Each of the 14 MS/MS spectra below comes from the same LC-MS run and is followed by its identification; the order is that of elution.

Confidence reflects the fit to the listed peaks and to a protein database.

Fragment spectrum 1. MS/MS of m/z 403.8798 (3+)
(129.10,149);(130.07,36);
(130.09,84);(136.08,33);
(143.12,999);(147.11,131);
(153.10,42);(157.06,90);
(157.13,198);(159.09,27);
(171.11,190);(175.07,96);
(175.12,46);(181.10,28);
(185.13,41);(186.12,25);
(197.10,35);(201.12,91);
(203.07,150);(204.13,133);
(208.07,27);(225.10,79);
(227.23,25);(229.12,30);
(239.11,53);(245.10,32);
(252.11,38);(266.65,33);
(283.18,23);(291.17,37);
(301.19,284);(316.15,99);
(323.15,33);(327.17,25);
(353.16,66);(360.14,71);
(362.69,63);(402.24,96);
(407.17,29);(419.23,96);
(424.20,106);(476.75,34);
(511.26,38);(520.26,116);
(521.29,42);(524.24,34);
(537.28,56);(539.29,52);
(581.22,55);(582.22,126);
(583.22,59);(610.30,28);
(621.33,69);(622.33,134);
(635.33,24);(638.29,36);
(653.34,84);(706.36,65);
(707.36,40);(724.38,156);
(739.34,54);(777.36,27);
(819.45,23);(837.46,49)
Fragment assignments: 147.11 y1 +K | 204.13 y2 +G | 301.19 y3 +P | 402.24 y4 +T | 539.29 y5 +H | 653.34 y6 +N | 327.17 y6++ | 724.38 y7 +A | 362.69 y7++ | 837.46 y8 +L | 419.23 y8++ | 476.75 y9++ +D | 520.26 y10++ +S | 171.11 b2 +AV | 129.10 y1-H2O | 130.09 y1-NH3 | 186.12 y2-H2O | 283.18 y3-H2O | 521.29 y5-H2O | 635.33 y6-H2O | 706.36 y7-H2O | 819.45 y8-H2O | 511.26 y10-H2O++ | 153.10 b2-H2O | 143.12 a2 | 157.13 LA-CO internal | 175.07 SD-CO internal | 185.13 LA internal | 201.12 DL-CO internal | 203.07 SD internal | 229.12 DL internal | 239.11 HT internal | 252.11 NH internal | 316.15 SDL internal | 323.15 ANH internal | 353.16 NHT internal | 424.20 ANHT internal
Rank 1: AVSDLANHTPGK (confident)
Modifications: none
Order taken from the database: A1-V2

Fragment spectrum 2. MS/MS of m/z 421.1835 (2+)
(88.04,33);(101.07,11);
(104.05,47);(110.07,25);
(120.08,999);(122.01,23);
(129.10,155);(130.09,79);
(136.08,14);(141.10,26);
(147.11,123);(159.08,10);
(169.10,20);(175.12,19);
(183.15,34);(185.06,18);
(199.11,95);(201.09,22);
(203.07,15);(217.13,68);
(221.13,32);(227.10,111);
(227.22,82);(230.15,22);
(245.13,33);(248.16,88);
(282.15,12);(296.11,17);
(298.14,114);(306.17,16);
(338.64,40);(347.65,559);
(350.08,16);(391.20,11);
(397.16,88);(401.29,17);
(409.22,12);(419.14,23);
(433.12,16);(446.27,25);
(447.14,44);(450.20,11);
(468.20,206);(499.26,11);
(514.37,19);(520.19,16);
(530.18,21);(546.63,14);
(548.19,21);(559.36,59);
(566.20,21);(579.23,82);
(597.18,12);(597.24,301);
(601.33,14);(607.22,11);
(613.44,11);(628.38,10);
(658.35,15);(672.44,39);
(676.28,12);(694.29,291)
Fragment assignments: 147.11 y1 +K | 248.16 y2 +T | 397.16 y3 +C[+45.9877] | 468.20 y4 +A | 597.24 y5 +E | 694.29 y6 +P | 347.65 y6++ | 245.13 b2 +FP | 129.10 y1-H2O | 130.09 y1-NH3 | 230.15 y2-H2O | 579.23 y5-H2O | 676.28 y6-H2O | 338.64 y6-H2O++ | 217.13 a2 | 199.11 PE-CO internal | 201.09 EA internal | 227.10 PE internal | 298.14 PEA internal | 350.08 EAC[+45.9877] internal | 447.14 PEAC[+45.9877] internal | 548.19 PEAC[+45.9877]T internal | 120.08 immonium F
Rank 1: FPEAC[+45.9877]TK (probable)

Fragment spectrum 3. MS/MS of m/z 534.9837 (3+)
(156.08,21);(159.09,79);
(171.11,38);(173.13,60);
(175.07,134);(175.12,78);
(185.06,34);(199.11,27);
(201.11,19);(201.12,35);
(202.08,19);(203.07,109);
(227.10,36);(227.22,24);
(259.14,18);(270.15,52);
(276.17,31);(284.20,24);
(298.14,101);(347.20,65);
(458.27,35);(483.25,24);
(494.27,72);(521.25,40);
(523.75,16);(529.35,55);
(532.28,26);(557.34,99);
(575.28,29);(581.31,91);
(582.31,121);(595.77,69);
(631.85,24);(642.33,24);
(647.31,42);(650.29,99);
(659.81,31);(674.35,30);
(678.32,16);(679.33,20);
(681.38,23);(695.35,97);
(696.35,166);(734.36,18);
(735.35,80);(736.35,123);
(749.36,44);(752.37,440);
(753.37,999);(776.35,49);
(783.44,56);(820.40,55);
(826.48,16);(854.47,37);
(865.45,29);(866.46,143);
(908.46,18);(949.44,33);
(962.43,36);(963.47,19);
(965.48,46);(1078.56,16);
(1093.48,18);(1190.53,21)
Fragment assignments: 175.12 y1 +R | 575.28 y5 | 674.35 y6 +V | 908.46 y8 +PH | 965.48 y9 +G | 483.25 y9++ | 1078.56 y10 +I | 631.85 y12++ +AL | 681.38 y13++ +V
Rank 1: KLVALIGPHVSEPSR (probable)
Modifications: none
Order taken from the database: K1-L2, A4-L5, P8-H9, S11-S14
Probable co-eluting peptide: DSIGNSFATR (2+), giving 203.07 b2 | 276.17 y2 | 347.20 y3 | 494.27 y4 | 581.31 y5 | 695.35 y6 | 752.37 y7 | 865.45 y8

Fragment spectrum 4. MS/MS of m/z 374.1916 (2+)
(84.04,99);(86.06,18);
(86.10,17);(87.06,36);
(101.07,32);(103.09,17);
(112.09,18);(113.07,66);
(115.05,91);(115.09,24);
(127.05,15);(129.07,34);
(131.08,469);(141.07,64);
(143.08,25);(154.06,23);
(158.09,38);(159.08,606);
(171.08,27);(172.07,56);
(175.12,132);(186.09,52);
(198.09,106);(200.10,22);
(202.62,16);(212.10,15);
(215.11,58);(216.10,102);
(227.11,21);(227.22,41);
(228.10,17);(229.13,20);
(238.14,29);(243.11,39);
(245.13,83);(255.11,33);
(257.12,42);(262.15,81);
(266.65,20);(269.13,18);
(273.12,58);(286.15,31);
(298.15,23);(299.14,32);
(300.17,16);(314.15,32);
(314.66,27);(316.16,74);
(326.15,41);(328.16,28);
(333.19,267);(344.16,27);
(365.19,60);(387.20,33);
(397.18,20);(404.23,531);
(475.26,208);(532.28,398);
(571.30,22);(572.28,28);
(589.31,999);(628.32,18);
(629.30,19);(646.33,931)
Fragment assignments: 175.12 y1 +R | 475.26 y4 +GKD | 238.14 y4++ | 532.28 y5 +G | 266.65 y5++ | 589.31 y6 +G | 646.33 y7 +G | 159.08 b2 +TG | 216.10 b3 +G | 273.12 b4 +G | 158.09 y1-NH3 | 229.13 y4-H2O++ | 571.30 y6-H2O | 572.28 y6-NH3 | 286.15 y6-H2O++ | 628.32 y7-H2O | 629.30 y7-NH3 | 314.66 y7-H2O++ | 141.07 b2-H2O | 198.09 b3-H2O | 255.11 b4-H2O | 131.08 a2 | 245.13 a4 | 365.19 p-H2O++ | 87.06 GG-CO internal | 115.05 GG internal | 172.07 GGG internal | 300.17 GGGK internal | 112.09 immonium R-NH3
Rank 1: TGGGGKDR (confident)
Modifications: none
Order taken from the database: G5-D7

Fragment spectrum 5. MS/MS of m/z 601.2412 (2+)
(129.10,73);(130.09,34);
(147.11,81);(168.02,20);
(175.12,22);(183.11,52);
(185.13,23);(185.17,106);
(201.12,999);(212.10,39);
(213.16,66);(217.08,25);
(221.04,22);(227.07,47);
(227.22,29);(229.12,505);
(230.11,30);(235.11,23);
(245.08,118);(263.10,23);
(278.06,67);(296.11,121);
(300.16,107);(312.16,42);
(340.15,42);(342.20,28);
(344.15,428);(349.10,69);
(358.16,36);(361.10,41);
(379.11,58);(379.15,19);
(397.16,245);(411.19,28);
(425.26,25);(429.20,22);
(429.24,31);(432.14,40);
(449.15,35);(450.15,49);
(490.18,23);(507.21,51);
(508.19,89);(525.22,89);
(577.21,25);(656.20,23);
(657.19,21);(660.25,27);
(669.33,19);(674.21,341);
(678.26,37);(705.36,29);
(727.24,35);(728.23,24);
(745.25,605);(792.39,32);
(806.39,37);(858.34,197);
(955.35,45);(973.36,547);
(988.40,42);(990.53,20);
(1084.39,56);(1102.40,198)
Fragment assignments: 147.11 y1 +K | 296.11 y2 +C[+45.9877] | 397.16 y3 +T | 525.22 y4 +Q | 674.21 y5 +C[+45.9877] | 745.25 y6 +A | 858.34 y7 +I | 973.36 y8 +D | 1102.40 y9 +E | 229.12 b2 +VE | 344.15 b3 +D | 129.10 y1-H2O | 130.09 y1-NH3 | 379.15 y3-H2O | 507.21 y4-H2O | 508.19 y4-NH3 | 656.20 y5-H2O | 657.19 y5-NH3 | 727.24 y6-H2O | 728.23 y6-NH3 | 955.35 y8-H2O | 1084.39 y9-H2O | 201.12 a2 | 185.13 IA internal | 212.10 QT-H2O internal | 217.08 ED-CO internal | 221.04 AC[+45.9877] internal | 227.07 ED-H2O internal | 230.11 QT internal | 245.08 ED internal | 278.06 C[+45.9877]Q internal | 300.16 DIA internal | 340.15 EDI-H2O internal | 349.10 AC[+45.9877]Q internal | 358.16 EDI internal | 361.10 C[+45.9877]QT-H2O internal | 379.11 C[+45.9877]QT internal | 429.20 EDIA internal | 449.15 DIAC[+45.9877] internal | 450.15 AC[+45.9877]QT internal
Rank 1: VEDIAC[+45.9877]QTC[+45.9877]K (probable)

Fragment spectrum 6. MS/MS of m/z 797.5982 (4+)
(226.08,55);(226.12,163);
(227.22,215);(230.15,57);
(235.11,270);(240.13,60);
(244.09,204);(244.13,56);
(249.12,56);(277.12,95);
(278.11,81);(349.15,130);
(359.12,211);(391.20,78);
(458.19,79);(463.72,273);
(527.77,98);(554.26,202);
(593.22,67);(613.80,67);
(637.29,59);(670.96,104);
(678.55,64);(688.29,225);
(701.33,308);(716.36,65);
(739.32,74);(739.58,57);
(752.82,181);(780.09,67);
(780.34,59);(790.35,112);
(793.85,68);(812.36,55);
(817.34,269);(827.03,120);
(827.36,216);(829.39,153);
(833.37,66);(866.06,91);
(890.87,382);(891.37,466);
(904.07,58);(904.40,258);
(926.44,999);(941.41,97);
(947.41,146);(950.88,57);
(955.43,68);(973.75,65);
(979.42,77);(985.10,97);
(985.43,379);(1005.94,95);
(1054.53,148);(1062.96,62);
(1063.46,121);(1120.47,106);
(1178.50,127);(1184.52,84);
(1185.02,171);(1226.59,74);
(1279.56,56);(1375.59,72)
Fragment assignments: 391.20 y3 +TDR | 554.26 y4 +Y | 701.33 y5 +F | 829.39 y6 +Q | 926.44 y7 +P | 463.72 y7++ | 1054.53 y8 +K | 527.77 y8++ | 1226.59 y10 +GD | 613.80 y10++ | 1375.59 y11 +C[+45.9877] | 688.29 y11++ | 752.82 y12++ +E | 817.34 y13++ +E | 890.87 y14++ +F | 1062.96 y17++ +DTK | 1120.47 y18++ +D | 1184.52 y19++ +K | 904.07 y22+++ +DVQ | 985.10 y24+++ +NE | 235.11 b2 +AY | 349.15 b3 +N | 593.22 b5 +ED | 1178.50 b10 | 1279.56 b11 +T | 812.36 y6-NH3 | 833.37 b14-H2O++ | 226.08 NE-H2O internal | 226.12 PQ internal | 230.15 TK internal | 244.09 NE internal | 244.13 KD internal | 249.12 FE-CO internal | 277.12 FE internal | 278.11 YN internal | 359.12 NED internal | 458.19 NEDV internal | 891.37 y14++ iso1 | 1063.46 y17++ iso1 | 1185.02 y19++ iso1
Rank 1: AYNEDVQKDDTKFEEC[+45.9877]GDKPQFYTDR (probable)

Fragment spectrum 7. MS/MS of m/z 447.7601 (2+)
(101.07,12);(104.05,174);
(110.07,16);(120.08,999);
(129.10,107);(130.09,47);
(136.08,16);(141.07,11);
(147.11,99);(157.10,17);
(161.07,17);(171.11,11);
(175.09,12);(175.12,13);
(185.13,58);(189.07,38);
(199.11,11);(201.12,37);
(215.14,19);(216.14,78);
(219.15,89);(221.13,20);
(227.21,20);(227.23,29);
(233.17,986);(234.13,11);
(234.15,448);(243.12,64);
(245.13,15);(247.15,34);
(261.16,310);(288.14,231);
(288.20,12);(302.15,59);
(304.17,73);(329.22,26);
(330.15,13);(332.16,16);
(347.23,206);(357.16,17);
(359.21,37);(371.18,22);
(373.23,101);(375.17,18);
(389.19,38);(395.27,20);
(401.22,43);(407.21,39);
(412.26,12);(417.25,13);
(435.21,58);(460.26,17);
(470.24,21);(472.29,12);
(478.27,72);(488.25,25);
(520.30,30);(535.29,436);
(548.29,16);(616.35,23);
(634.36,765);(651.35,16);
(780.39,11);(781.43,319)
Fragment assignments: 147.11 y1 +K | 234.15 y2 +S | 347.23 y3 +I | 478.27 y4 +M | 535.29 y5 +G | 634.36 y6 +V | 781.43 y7 +F | 261.16 b2 +LF | 417.25 b4 +VG | 548.29 b5 +M | 129.10 y1-H2O | 130.09 y1-NH3 | 216.14 y2-H2O | 329.22 y3-H2O | 460.26 y4-H2O | 616.35 y6-H2O | 233.17 a2 | 520.30 a5 | 157.10 VG internal | 161.07 GM-CO internal | 189.07 GM internal | 201.12 IS internal | 219.15 FV-CO internal | 245.13 MI internal | 247.15 FV internal | 288.14 VGM internal | 302.15 GMI internal | 304.17 FVG internal | 332.16 MIS internal | 389.19 GMIS internal | 401.22 VGMI internal | 435.21 FVGM internal | 104.05 immonium M | 120.08 immonium F
Rank 1: LFVGMISK (confident)
Modifications: none
Order taken from the database: none

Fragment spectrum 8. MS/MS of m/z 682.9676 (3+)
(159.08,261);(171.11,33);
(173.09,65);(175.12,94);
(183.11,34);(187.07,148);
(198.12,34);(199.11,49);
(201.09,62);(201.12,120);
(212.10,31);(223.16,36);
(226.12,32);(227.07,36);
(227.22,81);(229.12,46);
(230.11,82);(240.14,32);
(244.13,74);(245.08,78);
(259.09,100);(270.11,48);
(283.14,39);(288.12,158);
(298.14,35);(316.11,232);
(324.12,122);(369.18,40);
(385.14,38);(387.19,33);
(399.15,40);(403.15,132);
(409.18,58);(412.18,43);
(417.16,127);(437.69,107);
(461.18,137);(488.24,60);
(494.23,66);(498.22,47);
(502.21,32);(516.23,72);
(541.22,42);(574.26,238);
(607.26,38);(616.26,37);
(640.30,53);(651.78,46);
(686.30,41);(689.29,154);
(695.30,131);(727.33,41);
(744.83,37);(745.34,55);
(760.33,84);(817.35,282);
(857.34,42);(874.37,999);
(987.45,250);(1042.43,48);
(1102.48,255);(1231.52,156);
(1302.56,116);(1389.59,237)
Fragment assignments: 175.12 y1 +R | 324.12 y2 +C[+45.9877] | 461.18 y3 +H | 574.26 y4 +L | 689.29 y5 +D | 760.33 y6 +A | 817.35 y7 +G | 409.18 y7++ | 874.37 y8 +G | 437.69 y8++ | 987.45 y9 +L | 494.23 y9++ | 1102.48 y10 +D | 1231.52 y11 +E | 616.26 y11++ | 1302.56 y12 +A | 651.78 y12++ | 1389.59 y13 +S | 695.30 y13++ | 744.83 y14++ +V | 244.13 b3 +AAT | 745.34 b8 | 857.34 y8-NH3 | 607.26 y11-H2O++ | 686.30 y13-H2O++ | 226.12 b3-H2O | 283.14 b4-H2O | 412.18 b5-H2O | 541.22 b6-H2O | 640.30 b7-H2O | 727.33 b8-H2O | 1042.43 b11-H2O | 159.08 TG internal | 171.11 LG internal | 173.09 AT internal | 187.07 GE internal | 201.09 AE internal | 201.12 EV-CO internal | 212.10 ATG-H2O internal | 227.07 ED-H2O internal | 229.12 EV internal | 230.11 ATG internal | 245.08 ED internal | 259.09 EE internal | 270.11 TGE-H2O internal | 288.12 TGE internal | 316.11 GEE internal | 387.19 EVSA internal | 403.15 SAED internal | 417.16 TGEE internal
Rank 1: AATGEEVSAEDLGGADLHC[+45.9877]R (probable)

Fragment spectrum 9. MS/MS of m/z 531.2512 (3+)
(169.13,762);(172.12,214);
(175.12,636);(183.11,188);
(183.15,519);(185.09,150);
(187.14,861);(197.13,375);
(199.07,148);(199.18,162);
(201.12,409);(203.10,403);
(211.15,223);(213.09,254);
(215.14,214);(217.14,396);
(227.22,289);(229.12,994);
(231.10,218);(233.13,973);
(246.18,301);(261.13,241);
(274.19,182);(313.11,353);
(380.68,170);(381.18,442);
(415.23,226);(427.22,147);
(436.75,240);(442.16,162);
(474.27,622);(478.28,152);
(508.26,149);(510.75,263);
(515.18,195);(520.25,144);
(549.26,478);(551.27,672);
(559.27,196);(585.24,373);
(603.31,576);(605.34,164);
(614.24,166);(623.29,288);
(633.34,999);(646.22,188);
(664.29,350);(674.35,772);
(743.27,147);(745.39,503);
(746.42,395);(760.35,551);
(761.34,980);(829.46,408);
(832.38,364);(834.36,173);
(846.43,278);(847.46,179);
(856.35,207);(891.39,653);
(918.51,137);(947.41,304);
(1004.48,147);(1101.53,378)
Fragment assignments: 246.18 y2 +VK | 508.26 y4 +C[+45.9877]I | 623.29 y5 +D | 760.35 y6 +H | 380.68 y6++ | 891.39 y7 +M | 1004.48 y8 +I | 1101.53 y9 +P | 551.27 y9++ | 261.13 b2 +M[+15.9949]L | 197.13 b2-CH4SO | 427.22 b4-CH4SO | 233.13 a2 | 515.18 HDC[+45.9877]I internal | 743.27 PIMHDC[+45.9877] internal
Rank 1: M[+15.9949]LTEPIMHDC[+45.9877]IVK (probable)

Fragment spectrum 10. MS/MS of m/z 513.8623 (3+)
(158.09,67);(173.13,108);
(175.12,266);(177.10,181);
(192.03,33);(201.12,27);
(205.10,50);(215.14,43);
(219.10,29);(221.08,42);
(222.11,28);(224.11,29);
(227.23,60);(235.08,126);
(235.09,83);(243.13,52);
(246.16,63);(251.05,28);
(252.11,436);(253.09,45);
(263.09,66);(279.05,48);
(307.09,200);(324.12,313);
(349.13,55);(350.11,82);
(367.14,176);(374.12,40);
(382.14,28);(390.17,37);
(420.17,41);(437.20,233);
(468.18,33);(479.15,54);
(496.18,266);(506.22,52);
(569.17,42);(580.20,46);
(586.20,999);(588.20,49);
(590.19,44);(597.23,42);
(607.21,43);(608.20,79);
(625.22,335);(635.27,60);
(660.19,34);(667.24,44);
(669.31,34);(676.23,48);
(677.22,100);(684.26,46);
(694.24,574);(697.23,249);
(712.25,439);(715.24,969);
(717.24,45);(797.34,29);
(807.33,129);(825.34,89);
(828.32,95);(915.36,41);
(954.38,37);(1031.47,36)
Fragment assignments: 175.12 y1 +R | 324.12 y2 +C[+45.9877] | 437.20 y3 +L | 219.10 y3++ | 586.20 y4 +C[+45.9877] | 715.24 y5 +E | 828.32 y6 +L | 915.36 y7 +S | 252.11 b2 +NH | 367.14 b3 +D | 496.18 b4 +E | 625.22 b5 +E | 712.25 b6 +S | 825.34 b7 +L | 954.38 b8 +E | 158.09 y1-NH3 | 307.09 y2-NH3 | 420.17 y3-NH3 | 569.17 y4-NH3 | 697.23 y5-H2O | 235.08 b2-NH3 | 349.13 b3-H2O | 350.11 b3-NH3 | 479.15 b4-NH3 | 607.21 b5-H2O | 608.20 b5-NH3 | 694.24 b6-H2O | 807.33 b7-H2O | 224.11 a2 | 468.18 a4 | 597.23 a5 | 684.26 a6 | 797.34 a7 | 173.13 SL-CO internal | 201.12 SL internal | 215.14 LE-CO internal | 235.09 C[+45.9877]L-CO internal | 243.13 LE internal | 251.05 EC[+45.9877]-CO internal | 253.09 HD internal | 263.09 C[+45.9877]L internal | 279.05 EC[+45.9877] internal | 374.12 DEE internal | 382.14 HDE internal
Rank 1: NHDEESLEC[+45.9877]LC[+45.9877]R (probable)

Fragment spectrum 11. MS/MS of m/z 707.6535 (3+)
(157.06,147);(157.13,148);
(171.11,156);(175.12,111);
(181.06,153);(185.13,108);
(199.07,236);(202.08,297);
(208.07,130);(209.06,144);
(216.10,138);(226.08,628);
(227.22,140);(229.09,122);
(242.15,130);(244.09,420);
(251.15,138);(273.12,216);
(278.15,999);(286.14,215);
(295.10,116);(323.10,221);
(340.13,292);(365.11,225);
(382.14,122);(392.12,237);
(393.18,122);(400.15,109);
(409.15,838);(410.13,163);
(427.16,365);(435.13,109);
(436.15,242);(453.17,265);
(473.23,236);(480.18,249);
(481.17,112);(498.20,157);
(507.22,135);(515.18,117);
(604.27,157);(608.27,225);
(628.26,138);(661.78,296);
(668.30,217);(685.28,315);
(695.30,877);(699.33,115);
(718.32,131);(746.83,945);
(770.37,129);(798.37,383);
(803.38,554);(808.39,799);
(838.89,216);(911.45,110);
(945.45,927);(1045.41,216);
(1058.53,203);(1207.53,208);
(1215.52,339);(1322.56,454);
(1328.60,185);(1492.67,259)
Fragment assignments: 278.15 y2 +MK | 393.18 y3 +D | 507.22 y4 +N | 608.27 y5 +T | 695.30 y6 +S | 808.39 y7 +L | 945.45 y8 +H | 473.23 y8++ | 1058.53 y9 +L | 1207.53 y10 +C[+45.9877] | 604.27 y10++ | 1322.56 y11 +D | 661.78 y11++ | 718.32 y12++ +I | 1492.67 y13 +G | 746.83 y13++ | 803.38 y14++ +L | 838.89 y15++ +A | 244.09 b2 +EN | 226.08 b2-H2O | 340.13 b3-H2O | 427.16 b4-H2O | 498.20 b5-H2O | 668.30 b7-H2O | 1045.41 b10-H2O | 216.10 a2 | 157.13 AL-CO internal | 171.11 LG internal | 185.13 AL internal | 202.08 NS internal | 229.09 NN internal | 242.15 ALG internal | 251.15 LH internal | 273.12 NSA internal | 286.14 GID internal | 400.15 C[+45.9877]LH internal | 515.18 DC[+45.9877]LH internal
Rank 1: ENNSALGIDC[+45.9877]LHLSTNDMK (probable)

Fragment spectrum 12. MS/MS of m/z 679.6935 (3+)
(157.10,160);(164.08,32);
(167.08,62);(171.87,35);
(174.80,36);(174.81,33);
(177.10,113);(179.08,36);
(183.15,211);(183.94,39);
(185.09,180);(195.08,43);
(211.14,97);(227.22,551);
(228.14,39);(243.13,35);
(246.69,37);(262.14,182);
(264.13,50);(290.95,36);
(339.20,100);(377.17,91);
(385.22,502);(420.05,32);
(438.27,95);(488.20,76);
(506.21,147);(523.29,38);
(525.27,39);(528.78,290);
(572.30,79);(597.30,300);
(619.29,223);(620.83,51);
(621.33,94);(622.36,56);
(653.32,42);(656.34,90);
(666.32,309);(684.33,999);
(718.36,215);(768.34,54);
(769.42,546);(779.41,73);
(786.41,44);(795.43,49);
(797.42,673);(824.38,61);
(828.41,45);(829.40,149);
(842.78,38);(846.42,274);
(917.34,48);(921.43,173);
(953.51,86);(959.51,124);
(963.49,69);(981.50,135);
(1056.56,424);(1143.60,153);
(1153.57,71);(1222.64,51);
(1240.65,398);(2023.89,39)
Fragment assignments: 262.14 y2 +DK | 377.17 y3 +D | 506.21 y4 +E | 619.29 y5 +I | 718.36 y6 +V | 846.42 y7 +Q | 959.51 y8 +I | 1056.56 y9 +P | 528.78 y9++ | 1143.60 y10 +S | 572.30 y10++ | 1240.65 y11 +P | 620.83 y11++ | 385.22 b3 +RLD | 597.30 b5 +PD | 684.33 b6 +S | 797.42 b7 +I | 981.50 b9 +PS | 488.20 y4-H2O | 828.41 y7-H2O | 829.40 y7-NH3 | 1222.64 y11-H2O | 666.32 b6-H2O | 779.41 b7-H2O | 963.49 b9-H2O | 656.34 a6 | 769.42 a7 | 953.51 a9 | 157.10 PS-CO internal | 167.08 PS-H2O internal | 183.15 IP-CO internal | 185.09 PS internal | 211.14 IP internal | 228.14 QV internal | 243.13 IE internal | 339.20 PIQ internal | 438.27 PIQV internal | 523.29 PSPIQ internal | 622.36 PSPIQV internal
Rank 1: RLDPDSIPSPIQVIEDDK (probable)
Modifications: none
Order taken from the database: R1-D3, P4-D5, D17-K18

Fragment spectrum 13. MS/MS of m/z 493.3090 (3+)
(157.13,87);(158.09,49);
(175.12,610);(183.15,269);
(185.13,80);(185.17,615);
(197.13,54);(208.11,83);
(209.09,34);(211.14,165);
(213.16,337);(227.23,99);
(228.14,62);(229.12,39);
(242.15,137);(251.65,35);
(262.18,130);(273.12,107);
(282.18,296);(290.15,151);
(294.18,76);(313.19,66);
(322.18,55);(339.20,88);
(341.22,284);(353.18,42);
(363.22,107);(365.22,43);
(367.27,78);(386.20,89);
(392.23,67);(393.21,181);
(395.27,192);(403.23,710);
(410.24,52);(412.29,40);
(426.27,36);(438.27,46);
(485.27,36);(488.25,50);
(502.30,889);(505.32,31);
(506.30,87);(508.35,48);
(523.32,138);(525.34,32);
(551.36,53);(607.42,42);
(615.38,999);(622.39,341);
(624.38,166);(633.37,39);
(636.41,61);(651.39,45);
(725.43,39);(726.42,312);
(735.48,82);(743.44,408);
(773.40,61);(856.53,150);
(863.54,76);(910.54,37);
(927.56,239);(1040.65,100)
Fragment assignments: 175.12 y1 +R | 290.15 y2 +D | 403.23 y3 +L | 502.30 y4 +V | 251.65 y4++ | 615.38 y5 +L | 743.44 y6 +Q | 856.53 y7 +L | 927.56 y8 +A | 1040.65 y9 +I | 213.16 b2 +LV | 341.22 b3 +Q | 438.27 b4 +P | 551.36 b5 +I | 622.39 b6 +A | 735.48 b7 +L | 863.54 b8 +Q | 158.09 y1-NH3 | 273.12 y2-NH3 | 386.20 y3-NH3 | 485.27 y4-NH3 | 725.43 y6-H2O | 726.42 y6-NH3 | 363.22 y6-H2O++ | 910.54 y8-NH3 | 624.38 y11-H2O++ | 185.17 a2 | 157.13 IA-CO internal | 183.15 PI-CO internal | 185.13 IA internal | 211.14 PI internal | 228.14 VQ internal | 229.12 LD internal | 242.15 LQ internal | 282.18 PIA internal | 313.19 ALQ internal | 339.20 QPI internal | 395.27 PIAL internal | 410.24 QPIA internal | 426.27 IALQ internal | 523.32 PIALQ internal | 636.41 PIALQL internal
Rank 1: LVQPIALQLVLDR (confident)
Modifications: none
Order taken from the database: L1-V2

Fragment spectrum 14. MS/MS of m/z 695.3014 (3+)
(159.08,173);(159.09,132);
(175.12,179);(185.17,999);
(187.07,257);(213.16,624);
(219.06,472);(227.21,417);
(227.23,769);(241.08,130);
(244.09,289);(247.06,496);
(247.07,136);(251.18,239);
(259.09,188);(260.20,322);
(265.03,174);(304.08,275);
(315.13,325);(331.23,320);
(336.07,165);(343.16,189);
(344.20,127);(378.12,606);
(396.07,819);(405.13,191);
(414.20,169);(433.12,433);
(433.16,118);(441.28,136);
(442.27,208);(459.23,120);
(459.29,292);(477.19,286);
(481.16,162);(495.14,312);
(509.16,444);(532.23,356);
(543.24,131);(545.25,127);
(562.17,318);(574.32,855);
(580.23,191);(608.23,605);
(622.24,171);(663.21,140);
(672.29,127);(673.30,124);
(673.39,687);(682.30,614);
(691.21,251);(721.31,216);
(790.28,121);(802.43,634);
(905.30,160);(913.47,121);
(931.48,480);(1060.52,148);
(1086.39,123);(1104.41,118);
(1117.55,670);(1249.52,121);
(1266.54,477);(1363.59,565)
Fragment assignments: 260.20 y2 +IK | 331.23 y3 +A | 459.29 y4 +Q | 574.32 y5 +D | 673.39 y6 +V | 802.43 y7 +E | 931.48 y8 +E | 1060.52 y9 +E | 1117.55 y10 +G | 1266.54 y11 +C[+45.9877] | 1363.59 y12 +P | 682.30 y12++ | 213.16 b2 +VL | 477.19 b4 +C[+45.9877]D | 608.23 b5 +M | 721.31 b6 +I | 441.28 y4-H2O | 442.27 y4-NH3 | 913.47 y8-H2O | 1249.52 y11-NH3 | 673.30 y12-H2O++ | 185.17 a2 | 580.23 a5 | 159.08 GE-CO internal | 187.07 GE internal | 219.06 PC[+45.9877]-CO internal | 241.08 EE-H2O internal | 244.09 DQ internal | 247.06 PC[+45.9877] internal | 247.07 DM internal | 259.09 EE internal | 265.03 C[+45.9877]D internal | 304.08 PC[+45.9877]G internal | 315.13 DQA internal | 336.07 C[+45.9877]GE internal | 343.16 VDQ internal | 378.12 LC[+45.9877]D internal | 396.07 C[+45.9877]DM internal | 414.20 VDQA internal | 433.12 PC[+45.9877]GE internal | 509.16 LC[+45.9877]DM internal | 562.17 PC[+45.9877]GEE internal | 691.21 PC[+45.9877]GEEE internal
Rank 1: VLC[+45.9877]DMIPC[+45.9877]GEEEVDQAIK (probable)

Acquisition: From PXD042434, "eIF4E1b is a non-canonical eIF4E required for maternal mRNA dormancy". Origin (species): Danio rerio. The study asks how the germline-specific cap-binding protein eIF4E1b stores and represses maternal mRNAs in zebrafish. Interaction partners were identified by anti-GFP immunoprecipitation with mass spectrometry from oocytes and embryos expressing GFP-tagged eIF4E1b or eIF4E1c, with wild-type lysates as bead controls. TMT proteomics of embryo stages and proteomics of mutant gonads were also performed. Anti-GFP agarose immunoprecipitation from oocyte or embryo lysates, on-bead tryptic digestion; nanoLC (PepMap C18, 120 min gradient) on Orbitrap Exploris 480 or Orbitrap Eclipse with FAIMS, data-dependent acquisition. The peptides come from proteins digested with trypsin. Fragmentation mode: HCD.